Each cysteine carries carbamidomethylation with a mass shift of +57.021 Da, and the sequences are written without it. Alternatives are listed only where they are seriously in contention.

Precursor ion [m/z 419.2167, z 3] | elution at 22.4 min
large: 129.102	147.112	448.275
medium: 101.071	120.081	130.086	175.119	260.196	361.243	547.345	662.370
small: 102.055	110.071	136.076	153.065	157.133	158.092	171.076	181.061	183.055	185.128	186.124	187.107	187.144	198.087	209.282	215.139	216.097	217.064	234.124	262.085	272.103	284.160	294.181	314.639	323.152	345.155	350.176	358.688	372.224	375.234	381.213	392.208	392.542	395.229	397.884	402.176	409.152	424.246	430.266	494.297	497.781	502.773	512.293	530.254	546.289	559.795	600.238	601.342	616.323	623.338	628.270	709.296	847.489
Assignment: M(ox)NFGKDVSTLK [very high, 99%]
Modified residues: oxidation on M1 | Calculated mass: 1254.6278 Da | Mass error: +0.4 ppm | Share of listed intensity explained: 65% | Cleavages seen: 8 of 10 | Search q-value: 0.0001 | Source protein: Ryanodine receptor 2 (RYR2, Q92736) | Residues: 1215-1225 | Species: Homo sapiens | Order not fixed by the main ion series: M1-N2, G4-K5
What each peak is:
129.102	y1-H2O+
147.112	y1+
448.275	y4+
120.081	imm F
130.086	y1-NH3+
662.370	y6+
260.196	y2+
547.345	y5+
361.243	y3+
497.781	y9++
187.107	int(VS)
424.246	y8++
262.085	b2+
397.884	parent-CH4SO+++
847.489	y8+
186.124	int(GK)
187.144	int(TL-CO)
198.087	b2-CH4SO+
709.296	b6+
430.266	y4-H2O+
215.139	int(TL)
402.176	b4-CH4SO+
345.155	b3-CH4SO+
409.152	b3+
546.289	y10-NH3++

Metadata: Sample organism: Homo sapiens. Conditions of this sample: material: right atrium biopsy; clinical group: mitral valve regurgitation; fraction: 4. The protease here was trypsin. Precursors were fragmented using HCD; instrument: Q Exactive.